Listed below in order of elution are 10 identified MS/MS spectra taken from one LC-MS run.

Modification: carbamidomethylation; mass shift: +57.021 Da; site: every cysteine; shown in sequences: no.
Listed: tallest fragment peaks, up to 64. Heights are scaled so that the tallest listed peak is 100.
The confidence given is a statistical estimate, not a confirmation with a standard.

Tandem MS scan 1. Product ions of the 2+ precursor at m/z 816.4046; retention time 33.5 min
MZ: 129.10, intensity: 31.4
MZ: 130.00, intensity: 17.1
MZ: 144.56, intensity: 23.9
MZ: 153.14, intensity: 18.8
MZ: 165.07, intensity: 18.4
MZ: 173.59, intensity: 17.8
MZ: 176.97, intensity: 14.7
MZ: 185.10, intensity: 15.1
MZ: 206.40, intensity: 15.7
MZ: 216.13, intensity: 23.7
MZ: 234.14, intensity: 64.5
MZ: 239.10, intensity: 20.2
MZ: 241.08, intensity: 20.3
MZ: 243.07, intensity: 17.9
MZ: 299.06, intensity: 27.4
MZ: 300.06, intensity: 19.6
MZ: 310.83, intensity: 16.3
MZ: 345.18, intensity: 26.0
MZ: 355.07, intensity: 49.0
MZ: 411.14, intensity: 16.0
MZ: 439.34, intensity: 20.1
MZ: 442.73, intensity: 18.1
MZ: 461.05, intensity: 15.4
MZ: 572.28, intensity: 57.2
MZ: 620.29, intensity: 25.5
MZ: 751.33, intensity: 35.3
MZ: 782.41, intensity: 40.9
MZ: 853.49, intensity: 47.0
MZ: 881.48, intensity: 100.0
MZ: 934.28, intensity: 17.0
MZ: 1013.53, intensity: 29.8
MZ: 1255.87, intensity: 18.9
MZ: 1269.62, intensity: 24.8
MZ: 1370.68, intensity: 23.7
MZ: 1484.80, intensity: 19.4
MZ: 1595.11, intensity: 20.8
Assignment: REATNPLVMQEESK [0.90]
Formula: C67H114N20O25S
Peak labels:
y2: 234.14
y5: 620.29
y6: 751.33
b5: 572.28
b7: 782.41
b8: 881.48
b11: 1269.62
y1-H2O: 129.10
y2-H2O: 216.13
y3-H2O: 345.18
a8: 853.49

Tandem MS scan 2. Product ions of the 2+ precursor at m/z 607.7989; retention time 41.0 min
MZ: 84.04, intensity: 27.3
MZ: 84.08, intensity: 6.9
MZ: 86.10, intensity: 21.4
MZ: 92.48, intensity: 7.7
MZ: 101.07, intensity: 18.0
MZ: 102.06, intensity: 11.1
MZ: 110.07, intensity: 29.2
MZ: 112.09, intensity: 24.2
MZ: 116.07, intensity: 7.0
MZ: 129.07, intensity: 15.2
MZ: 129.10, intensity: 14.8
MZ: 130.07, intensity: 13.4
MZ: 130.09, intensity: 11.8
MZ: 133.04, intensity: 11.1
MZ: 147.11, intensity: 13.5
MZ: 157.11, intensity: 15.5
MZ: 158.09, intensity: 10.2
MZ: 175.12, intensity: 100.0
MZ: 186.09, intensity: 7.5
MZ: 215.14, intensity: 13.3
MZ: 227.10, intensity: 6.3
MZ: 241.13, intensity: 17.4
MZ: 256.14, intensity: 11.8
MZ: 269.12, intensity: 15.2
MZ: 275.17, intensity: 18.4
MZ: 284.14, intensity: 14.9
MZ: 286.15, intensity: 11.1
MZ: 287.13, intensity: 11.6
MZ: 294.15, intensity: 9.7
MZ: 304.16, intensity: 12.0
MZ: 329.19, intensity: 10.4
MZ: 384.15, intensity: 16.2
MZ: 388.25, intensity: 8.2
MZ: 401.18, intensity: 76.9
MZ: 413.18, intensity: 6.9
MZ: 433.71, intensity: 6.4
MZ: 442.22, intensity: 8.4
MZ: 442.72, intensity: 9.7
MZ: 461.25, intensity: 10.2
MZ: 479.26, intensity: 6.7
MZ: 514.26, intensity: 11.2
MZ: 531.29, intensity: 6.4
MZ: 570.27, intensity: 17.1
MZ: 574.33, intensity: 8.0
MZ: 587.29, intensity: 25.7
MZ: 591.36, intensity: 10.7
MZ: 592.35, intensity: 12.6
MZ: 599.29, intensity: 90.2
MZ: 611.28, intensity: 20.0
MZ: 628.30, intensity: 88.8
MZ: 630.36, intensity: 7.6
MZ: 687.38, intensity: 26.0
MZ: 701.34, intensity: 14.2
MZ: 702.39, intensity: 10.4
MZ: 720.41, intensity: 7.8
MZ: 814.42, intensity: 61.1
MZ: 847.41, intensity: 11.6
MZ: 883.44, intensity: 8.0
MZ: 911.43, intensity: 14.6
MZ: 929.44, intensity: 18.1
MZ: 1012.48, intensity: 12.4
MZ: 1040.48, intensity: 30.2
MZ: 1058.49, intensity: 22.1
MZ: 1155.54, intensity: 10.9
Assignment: REDINPWER [0.99]
Formula: C52H79N17O17
Peak labels:
y1: 175.12
y2: 304.16
y4: 587.29
y4^2+: 294.15
y5: 701.34
y6: 814.42
y7: 929.44
y8: 1058.49
b2: 286.15
b3: 401.18
b4: 514.26
b5: 628.30
b7: 911.43
b8: 1040.48
y1-H2O: 157.11
y1-NH3: 158.09
y2-NH3: 287.13
y4-NH3: 570.27
b2-NH3: 269.12
b3-NH3: 384.15
b5-NH3: 611.28
a7: 883.44
a8: 1012.48
parent-NH3^2+: 599.29
int PW-CO: 256.14
int PW: 284.14
int PWE: 413.18
E-H2O immonium: 84.04
L/I immonium: 86.10
E immonium: 102.06
R-NH3 immonium: 112.09
Likely co-fragmented peptide: EIVHIQAGQCGNQIGAK [z=3] - y1 147.11, y3 275.17, y4 388.25, b4 479.26, b5 592.35, y6 630.36, y7 687.38, b6 720.41, y8 847.41

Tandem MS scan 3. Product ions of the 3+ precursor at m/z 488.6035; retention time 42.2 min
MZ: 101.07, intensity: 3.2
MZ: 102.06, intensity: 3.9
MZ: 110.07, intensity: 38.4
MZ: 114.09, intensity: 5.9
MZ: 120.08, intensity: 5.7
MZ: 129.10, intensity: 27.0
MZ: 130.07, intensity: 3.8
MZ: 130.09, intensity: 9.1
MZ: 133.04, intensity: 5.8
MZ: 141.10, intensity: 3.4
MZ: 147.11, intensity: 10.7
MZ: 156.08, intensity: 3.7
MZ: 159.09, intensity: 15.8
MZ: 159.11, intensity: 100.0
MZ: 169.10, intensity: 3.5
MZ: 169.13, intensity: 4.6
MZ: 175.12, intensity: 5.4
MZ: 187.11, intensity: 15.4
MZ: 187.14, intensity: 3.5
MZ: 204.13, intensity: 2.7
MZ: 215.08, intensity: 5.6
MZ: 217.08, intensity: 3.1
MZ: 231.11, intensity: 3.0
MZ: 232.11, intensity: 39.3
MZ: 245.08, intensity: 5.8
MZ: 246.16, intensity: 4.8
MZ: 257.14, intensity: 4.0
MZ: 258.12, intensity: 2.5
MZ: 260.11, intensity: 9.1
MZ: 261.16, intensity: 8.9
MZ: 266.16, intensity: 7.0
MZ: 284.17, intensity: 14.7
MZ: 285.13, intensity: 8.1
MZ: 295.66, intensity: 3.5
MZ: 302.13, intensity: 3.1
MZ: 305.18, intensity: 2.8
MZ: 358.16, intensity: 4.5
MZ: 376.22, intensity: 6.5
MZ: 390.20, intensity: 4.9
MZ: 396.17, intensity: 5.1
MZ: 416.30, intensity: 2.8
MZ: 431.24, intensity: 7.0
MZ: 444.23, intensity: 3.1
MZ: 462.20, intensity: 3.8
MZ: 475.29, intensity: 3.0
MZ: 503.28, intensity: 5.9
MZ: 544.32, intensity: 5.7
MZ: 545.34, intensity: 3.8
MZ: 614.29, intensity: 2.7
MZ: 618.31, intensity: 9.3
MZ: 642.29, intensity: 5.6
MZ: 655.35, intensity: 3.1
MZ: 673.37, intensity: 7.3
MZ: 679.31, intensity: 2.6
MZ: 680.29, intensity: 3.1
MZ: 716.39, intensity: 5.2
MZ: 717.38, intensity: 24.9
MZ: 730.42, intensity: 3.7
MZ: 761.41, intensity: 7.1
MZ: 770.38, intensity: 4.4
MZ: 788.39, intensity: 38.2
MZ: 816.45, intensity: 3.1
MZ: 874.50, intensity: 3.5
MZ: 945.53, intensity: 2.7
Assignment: RKM[Oxidation]SALINAASTGK [0.90]
Formula: C60H110N20O20S
Peak labels:
y1: 147.11
y2: 204.13
y3: 305.18
y8: 761.41
y9: 874.50
y10: 945.53
b5^2+: 295.66
y1-H2O: 129.10
y1-NH3: 130.09
y2-NH3: 187.11

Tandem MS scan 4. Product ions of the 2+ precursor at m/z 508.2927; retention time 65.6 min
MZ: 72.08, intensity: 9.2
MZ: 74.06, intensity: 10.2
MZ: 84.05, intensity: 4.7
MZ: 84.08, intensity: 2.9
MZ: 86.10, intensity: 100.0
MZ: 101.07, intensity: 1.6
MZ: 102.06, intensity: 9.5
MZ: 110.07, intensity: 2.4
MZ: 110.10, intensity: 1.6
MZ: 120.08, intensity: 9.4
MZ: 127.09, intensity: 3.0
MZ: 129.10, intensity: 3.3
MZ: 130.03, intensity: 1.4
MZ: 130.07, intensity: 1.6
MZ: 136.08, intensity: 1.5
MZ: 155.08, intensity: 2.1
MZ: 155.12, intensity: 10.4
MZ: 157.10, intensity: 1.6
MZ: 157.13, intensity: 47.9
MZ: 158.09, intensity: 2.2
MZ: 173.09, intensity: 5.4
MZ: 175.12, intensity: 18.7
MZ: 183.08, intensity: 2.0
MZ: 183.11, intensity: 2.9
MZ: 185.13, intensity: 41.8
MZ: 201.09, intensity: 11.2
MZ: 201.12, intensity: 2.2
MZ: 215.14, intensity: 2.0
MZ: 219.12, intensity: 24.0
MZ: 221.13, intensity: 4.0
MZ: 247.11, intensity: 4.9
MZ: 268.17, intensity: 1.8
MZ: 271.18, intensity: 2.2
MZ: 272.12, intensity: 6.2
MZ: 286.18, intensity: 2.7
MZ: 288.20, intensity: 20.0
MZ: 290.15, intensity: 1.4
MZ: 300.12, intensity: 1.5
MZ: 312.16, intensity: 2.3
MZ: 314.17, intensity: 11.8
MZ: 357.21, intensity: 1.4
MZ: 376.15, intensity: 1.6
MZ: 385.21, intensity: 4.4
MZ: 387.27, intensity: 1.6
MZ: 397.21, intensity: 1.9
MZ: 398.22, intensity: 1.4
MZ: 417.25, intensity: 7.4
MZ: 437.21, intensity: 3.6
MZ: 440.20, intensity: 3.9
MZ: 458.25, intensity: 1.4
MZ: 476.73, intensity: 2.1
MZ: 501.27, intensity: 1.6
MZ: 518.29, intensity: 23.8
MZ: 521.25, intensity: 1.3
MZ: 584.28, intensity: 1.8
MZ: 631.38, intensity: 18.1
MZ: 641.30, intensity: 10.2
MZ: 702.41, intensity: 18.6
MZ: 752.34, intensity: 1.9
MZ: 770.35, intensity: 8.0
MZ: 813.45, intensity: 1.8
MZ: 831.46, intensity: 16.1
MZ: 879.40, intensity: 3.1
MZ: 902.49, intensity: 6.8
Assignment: LAEALTELR [0.99]
Formula: C44H78N12O15
Peak labels:
y1: 175.12
y2: 288.20
y3: 417.25
y4: 518.29
y5: 631.38
y6: 702.41
y7: 831.46
y8: 902.49
b2: 185.13
b3: 314.17
b4: 385.21
y1-NH3: 158.09
y2-NH3: 271.18
y4-NH3: 501.27
y7-H2O: 813.45
a2: 157.13
a3: 286.18
a4: 357.21
int AE-CO: 173.09
int AE-H2O: 183.08
int AE: 201.09
int LT: 215.14
int AEA: 272.12
T immonium: 74.06
E-H2O immonium: 84.05
L/I immonium: 86.10
E immonium: 102.06
Likely co-fragmented peptide: M[Oxidation]VEGFFDR [z=2] - b2 247.11, y2 290.15, b3 376.15, y3 437.21, y4 584.28, y5 641.30, y6 770.35

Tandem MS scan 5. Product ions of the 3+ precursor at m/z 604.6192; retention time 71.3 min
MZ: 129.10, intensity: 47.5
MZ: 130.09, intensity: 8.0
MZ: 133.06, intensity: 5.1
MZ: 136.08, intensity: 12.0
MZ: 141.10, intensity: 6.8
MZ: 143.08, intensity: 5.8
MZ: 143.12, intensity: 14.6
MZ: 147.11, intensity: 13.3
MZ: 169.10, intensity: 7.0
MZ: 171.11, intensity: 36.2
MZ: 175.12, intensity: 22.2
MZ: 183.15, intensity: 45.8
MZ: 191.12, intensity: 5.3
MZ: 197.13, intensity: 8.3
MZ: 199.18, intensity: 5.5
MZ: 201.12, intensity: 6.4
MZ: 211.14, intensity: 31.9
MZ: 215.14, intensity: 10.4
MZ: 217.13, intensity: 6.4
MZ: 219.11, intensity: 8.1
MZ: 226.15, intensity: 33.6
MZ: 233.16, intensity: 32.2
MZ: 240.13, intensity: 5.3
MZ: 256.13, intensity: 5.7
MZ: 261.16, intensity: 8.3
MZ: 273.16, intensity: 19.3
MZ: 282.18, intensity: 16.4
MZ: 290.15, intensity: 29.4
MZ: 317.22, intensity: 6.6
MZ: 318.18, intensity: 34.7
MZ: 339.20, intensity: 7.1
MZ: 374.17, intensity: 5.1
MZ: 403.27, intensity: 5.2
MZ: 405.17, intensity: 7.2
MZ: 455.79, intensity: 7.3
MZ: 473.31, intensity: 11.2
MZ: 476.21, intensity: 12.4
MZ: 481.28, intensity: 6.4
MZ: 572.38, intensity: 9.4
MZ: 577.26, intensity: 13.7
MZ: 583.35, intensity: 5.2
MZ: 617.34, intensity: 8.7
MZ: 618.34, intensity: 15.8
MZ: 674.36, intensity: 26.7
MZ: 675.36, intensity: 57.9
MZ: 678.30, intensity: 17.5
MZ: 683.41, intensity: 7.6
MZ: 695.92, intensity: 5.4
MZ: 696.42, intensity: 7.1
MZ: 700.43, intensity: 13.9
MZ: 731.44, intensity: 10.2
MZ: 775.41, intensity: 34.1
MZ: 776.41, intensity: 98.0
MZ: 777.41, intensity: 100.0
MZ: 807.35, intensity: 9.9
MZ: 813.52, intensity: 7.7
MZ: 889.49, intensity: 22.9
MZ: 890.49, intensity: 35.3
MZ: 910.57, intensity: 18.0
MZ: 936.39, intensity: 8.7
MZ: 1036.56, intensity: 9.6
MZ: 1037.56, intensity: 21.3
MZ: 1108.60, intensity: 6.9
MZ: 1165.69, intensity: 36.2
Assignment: FKLNEPFEETTADDR [0.90]
Formula: C79H118N20O29
Peak labels:
y1: 175.12
y2: 290.15
y3: 405.17
y4: 476.21
y5: 577.26
y6: 678.30
y7: 807.35
y8: 936.39
Likely co-fragmented peptide: VAFITGGGTGLGR [z=2] - b2 171.11, b3 318.18, y7 617.34, y8 674.36, y9 775.41

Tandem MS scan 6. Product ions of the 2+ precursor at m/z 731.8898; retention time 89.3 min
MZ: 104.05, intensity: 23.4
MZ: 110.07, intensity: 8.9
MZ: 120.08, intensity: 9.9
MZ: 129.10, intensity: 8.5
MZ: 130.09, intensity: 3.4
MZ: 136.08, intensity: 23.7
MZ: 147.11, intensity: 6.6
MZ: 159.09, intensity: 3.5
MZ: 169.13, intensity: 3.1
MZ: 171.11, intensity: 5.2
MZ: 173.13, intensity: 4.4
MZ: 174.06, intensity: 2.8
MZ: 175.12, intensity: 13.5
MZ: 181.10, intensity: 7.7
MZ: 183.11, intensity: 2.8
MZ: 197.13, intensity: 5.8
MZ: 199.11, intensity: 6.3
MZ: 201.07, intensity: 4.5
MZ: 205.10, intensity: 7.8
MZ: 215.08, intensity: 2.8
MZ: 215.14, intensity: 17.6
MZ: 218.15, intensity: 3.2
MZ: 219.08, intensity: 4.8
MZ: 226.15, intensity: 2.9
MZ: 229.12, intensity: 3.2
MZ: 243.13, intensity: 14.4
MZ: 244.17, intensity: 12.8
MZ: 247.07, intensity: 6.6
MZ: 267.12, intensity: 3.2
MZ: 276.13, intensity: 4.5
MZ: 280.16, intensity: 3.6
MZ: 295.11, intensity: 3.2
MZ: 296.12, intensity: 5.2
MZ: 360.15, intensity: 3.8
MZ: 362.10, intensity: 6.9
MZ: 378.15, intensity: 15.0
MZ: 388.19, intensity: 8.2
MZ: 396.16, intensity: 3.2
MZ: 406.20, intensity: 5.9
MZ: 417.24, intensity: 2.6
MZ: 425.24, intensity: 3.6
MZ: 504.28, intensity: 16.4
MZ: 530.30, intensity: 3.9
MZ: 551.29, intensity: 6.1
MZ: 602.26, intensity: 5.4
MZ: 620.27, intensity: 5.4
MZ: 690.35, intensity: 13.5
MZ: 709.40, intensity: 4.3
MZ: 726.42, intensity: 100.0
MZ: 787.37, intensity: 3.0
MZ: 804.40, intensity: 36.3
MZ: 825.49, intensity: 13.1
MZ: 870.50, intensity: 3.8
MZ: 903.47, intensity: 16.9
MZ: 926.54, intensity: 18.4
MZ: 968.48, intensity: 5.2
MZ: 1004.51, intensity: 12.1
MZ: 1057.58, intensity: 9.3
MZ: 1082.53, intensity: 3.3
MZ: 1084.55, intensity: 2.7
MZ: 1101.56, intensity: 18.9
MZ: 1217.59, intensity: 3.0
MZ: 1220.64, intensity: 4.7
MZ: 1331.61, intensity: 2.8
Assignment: EIYMTVPVGAAGVR [0.99]
Formula: C65H107N17O19S
Peak labels:
y1: 175.12
y6: 530.30
y8: 726.42
y9: 825.49
y10: 926.54
y11: 1057.58
y12: 1220.64
b2: 243.13
b3: 406.20
y8-NH3: 709.40
b3-H2O: 388.19
b5-H2O: 620.27
a2: 215.14
int VP-CO: 169.13
int VP: 197.13
int YM-CO: 267.12
int YM: 295.11
int YMT-H2O: 378.15
int YMT: 396.16
M immonium: 104.05
Y immonium: 136.08
Likely co-fragmented peptide: MDDPTVNWSLER [z=2] - b2 247.07, b3 362.10, y3 417.24, y4 504.28, y5 690.35, y6 804.40, y7 903.47, y8 1004.51, y9 1101.56

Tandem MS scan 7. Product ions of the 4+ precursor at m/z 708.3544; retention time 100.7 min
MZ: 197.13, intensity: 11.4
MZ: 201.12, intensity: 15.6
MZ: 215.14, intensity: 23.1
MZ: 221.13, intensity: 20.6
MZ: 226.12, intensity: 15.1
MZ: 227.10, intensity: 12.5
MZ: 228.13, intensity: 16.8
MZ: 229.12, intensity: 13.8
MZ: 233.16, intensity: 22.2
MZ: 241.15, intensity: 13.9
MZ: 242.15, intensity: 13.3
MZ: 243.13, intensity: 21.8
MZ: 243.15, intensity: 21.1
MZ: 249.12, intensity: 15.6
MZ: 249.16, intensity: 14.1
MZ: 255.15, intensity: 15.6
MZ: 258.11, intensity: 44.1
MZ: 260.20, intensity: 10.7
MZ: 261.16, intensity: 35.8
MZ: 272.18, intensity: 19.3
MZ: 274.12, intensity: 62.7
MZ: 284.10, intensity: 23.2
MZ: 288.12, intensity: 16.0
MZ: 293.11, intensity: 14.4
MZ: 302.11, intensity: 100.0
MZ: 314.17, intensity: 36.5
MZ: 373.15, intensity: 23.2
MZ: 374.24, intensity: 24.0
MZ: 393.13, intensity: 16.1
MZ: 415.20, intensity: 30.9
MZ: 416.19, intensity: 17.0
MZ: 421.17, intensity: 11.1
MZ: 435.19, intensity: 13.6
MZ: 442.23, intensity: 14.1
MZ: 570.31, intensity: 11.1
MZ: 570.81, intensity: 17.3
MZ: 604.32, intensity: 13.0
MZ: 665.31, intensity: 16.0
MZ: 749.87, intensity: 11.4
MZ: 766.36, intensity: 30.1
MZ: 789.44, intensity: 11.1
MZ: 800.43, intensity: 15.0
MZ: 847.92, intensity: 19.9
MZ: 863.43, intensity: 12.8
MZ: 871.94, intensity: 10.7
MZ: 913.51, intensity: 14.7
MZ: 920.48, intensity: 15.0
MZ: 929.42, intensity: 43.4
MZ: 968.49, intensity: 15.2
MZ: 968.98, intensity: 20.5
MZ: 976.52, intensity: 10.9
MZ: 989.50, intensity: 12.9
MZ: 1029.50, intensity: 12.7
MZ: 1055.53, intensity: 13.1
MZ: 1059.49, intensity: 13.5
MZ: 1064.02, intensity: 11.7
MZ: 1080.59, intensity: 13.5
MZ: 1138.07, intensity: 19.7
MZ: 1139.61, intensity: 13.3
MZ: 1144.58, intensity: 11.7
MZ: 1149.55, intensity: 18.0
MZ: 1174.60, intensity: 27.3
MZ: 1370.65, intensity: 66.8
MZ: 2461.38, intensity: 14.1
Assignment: AADWLFTADVNKKPGSTVYTCMLNK [0.90]
Formula: C126H196N32O38S2
Peak labels:
y2: 261.16
y3: 374.24
y5: 665.31
y6: 766.36
y7: 929.42
y12: 1370.65
y13^2+: 749.87
y16^2+: 920.48
y19^2+: 1064.02
b3: 258.11
y2-H2O: 243.15
y17-H2O^2+: 968.98
int TAD: 288.12
int ADW: 373.15
int TCM: 393.13
int DWL: 415.20
int FTAD: 435.19
int PGSTV: 442.23

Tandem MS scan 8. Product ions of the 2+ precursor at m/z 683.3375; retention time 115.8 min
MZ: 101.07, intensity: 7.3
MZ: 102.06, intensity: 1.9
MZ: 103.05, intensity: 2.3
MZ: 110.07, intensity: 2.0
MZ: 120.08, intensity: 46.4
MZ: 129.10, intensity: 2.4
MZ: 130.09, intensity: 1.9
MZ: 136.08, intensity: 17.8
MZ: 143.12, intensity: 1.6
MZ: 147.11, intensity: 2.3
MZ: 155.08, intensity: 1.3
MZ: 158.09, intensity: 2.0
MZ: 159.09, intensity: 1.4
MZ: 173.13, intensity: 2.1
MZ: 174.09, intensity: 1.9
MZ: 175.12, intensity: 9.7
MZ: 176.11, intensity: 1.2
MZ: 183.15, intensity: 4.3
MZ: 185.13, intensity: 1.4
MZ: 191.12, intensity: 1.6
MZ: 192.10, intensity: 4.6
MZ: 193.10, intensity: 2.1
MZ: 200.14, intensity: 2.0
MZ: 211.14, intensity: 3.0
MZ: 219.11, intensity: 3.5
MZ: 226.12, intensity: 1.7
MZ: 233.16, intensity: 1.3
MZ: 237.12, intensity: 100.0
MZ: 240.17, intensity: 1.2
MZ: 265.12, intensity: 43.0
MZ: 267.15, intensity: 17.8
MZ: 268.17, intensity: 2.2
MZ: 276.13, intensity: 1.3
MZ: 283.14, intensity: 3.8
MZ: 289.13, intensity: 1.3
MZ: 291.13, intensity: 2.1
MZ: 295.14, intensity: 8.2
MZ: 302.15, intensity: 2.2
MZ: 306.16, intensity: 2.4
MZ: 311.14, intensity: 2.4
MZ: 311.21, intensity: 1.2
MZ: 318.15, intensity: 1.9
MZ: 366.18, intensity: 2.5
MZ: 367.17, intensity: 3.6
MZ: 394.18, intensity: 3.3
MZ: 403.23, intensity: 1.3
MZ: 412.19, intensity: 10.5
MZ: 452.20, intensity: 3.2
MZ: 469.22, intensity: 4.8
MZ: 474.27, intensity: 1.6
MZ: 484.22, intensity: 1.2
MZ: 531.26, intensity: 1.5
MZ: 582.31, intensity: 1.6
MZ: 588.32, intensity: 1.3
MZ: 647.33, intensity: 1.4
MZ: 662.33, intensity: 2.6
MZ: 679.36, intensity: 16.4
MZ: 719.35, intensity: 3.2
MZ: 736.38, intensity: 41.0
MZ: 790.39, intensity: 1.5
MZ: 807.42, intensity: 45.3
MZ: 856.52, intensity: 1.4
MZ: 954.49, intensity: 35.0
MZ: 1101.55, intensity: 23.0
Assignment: TYFFAGPIYMR [0.99]
Formula: C67H92N14O15S
Peak labels:
y1: 175.12
y2: 306.16
y3: 469.22
y4: 582.31
y5: 679.36
y6: 736.38
y7: 807.42
y8: 954.49
y9: 1101.55
b2: 265.12
b3: 412.19
y1-NH3: 158.09
y2-NH3: 289.13
y3-NH3: 452.20
y5-NH3: 662.33
y6-NH3: 719.35
y7-NH3: 790.39
b3-H2O: 394.18
a2: 237.12
int GP: 155.08
int PI-CO: 183.15
int FA-CO: 191.12
int PI: 211.14
int FA: 219.11
int AGP: 226.12
int FF-CO: 267.15
int GPI: 268.17
int FAG: 276.13
int YF-CO: 283.14
int FF: 295.14
int YF: 311.14
int FFA: 366.18
F immonium: 120.08
Y immonium: 136.08

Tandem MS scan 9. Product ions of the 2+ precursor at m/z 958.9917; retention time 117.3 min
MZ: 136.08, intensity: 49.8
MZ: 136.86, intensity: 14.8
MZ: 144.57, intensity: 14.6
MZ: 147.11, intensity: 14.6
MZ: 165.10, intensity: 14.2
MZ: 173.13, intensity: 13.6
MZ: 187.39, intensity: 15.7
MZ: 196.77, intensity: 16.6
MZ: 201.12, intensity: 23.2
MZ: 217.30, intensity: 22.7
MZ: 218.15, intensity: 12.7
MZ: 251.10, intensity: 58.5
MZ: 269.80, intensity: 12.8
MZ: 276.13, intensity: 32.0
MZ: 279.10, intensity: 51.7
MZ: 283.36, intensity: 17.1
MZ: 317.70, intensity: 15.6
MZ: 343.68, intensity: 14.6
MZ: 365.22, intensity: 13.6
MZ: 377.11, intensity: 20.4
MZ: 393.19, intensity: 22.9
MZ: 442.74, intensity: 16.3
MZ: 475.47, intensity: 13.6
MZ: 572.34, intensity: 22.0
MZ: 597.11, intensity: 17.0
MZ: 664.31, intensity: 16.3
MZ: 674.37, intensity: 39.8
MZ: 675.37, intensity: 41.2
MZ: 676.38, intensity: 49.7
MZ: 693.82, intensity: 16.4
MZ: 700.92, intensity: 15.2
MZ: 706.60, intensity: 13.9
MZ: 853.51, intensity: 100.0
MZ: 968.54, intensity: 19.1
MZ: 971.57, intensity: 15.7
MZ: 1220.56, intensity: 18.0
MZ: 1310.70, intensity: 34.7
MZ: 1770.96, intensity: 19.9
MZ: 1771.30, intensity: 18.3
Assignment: SIFQMNEVDPAITNPIK [0.90]
Formula: C85H137N21O27S
Peak labels:
y1: 147.11
y5: 572.34
y8: 853.51
y9: 968.54
y12: 1310.70
b2: 201.12
a2: 173.13

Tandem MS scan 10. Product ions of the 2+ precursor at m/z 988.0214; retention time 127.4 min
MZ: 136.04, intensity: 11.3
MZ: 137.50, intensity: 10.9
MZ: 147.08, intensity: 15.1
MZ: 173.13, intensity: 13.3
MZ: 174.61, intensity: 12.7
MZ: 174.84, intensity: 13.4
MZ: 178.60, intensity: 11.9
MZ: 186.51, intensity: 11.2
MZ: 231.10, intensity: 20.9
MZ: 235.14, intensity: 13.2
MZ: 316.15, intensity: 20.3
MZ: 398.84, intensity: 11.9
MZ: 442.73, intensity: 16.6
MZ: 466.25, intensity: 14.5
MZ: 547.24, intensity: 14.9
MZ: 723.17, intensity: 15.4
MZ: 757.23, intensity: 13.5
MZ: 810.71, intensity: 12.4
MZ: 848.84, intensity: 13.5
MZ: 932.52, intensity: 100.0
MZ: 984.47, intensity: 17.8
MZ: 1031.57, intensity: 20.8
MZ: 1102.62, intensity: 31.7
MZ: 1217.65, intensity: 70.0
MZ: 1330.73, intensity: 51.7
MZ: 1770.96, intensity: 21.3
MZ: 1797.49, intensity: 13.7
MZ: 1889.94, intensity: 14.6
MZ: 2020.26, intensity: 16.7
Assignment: TESIDVLDAVGSNIVVSTR [0.90]
Formula: C83H143N23O32
Peak labels:
y9: 932.52
y11: 1102.62
y12: 1217.65
y13: 1330.73
b2: 231.10
int SID: 316.15

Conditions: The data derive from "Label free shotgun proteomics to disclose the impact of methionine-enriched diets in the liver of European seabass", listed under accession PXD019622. The sample was obtained from Dicentrarchus labrax. Recorded for this sample: material: liver; time: 85 days of feeding. Peptides were produced with trypsin as the protease. Mass spectrometer used: Q Exactive.